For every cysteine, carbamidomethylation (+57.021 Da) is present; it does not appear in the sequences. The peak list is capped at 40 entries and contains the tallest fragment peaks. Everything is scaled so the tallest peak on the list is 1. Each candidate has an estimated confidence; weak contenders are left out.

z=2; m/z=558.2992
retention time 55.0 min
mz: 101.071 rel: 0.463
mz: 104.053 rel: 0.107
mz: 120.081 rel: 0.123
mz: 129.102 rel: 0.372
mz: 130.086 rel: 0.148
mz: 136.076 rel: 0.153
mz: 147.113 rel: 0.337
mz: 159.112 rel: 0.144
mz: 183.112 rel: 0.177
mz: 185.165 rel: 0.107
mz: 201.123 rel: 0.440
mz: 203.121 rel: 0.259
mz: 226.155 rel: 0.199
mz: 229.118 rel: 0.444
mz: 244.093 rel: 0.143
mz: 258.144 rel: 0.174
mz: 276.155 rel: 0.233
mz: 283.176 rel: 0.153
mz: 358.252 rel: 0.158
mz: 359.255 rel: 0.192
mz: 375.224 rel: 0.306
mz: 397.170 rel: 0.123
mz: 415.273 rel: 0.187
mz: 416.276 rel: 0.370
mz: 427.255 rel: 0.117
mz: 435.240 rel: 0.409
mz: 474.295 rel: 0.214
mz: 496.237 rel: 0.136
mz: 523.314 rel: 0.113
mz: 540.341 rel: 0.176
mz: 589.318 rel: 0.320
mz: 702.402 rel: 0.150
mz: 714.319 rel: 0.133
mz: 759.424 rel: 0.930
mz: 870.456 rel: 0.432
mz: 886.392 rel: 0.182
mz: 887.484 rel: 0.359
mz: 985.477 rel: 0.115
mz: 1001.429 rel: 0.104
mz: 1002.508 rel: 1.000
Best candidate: IDQGLDVVEK
ID confidence: 0.75
Next best: IDQGIDVVEK 0.25
The I/L forms fit the peaks equally well.
Precursor neutral mass: 1114.584 Da
Assigned peaks, taking the likeliest candidate: 101.071 is Imm-Q | 129.102 is y1-18 | 130.086 is y1-17 | 147.113 is y1 | 201.123 is a2 | 229.118 is b2 | 244.093 is DQ internal | 258.144 is y2-18 | 276.155 is y2 | 375.224 is y3 | 397.170 is b4-17 | 427.255 is LDVV internal | 435.240 is y8-18^2+ | 474.295 is y4 | 589.318 is y5 | 702.402 is y6 | 759.424 is y7 | 870.456 is y8-17 | 887.484 is y8 | 985.477 is y9-17 | 1002.508 is y9

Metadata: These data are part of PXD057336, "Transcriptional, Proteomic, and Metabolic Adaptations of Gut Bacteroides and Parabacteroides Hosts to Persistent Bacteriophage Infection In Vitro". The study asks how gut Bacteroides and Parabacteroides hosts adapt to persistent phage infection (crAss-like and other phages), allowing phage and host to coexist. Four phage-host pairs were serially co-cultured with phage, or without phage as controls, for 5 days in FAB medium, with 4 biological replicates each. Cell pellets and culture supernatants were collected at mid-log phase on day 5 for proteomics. The proteins had been digested by trypsin. Mass spectrometer Orbitrap Exploris 480, fragmentation HCD.